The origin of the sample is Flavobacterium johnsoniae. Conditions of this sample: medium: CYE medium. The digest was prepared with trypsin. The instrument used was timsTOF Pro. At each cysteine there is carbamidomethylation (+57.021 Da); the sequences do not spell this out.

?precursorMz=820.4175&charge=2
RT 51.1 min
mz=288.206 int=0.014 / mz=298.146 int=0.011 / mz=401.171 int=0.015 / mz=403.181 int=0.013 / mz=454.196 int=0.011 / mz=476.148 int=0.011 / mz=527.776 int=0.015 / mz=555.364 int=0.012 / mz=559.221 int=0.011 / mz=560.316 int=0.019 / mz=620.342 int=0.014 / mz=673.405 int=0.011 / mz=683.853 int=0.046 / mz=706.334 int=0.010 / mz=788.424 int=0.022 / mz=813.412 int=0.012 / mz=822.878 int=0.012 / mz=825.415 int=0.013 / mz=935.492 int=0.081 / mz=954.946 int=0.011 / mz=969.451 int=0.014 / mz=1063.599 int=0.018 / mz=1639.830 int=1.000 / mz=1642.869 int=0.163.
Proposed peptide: SSVESSKFDLANSLR [90%]
Modifications: none | Chemical formula: C69H114N20O26 | Calculated mass: 1638.8213 Da | Measured neutral mass: 1638.820 Da
Fragment ions: p = 1639.830 | y8 = 935.492 | y12^2 = 683.853 | y7 = 788.424 | y5 = 560.316 | y9 = 1063.599 | y2 = 288.206 | b4 = 403.181 | y6 = 673.405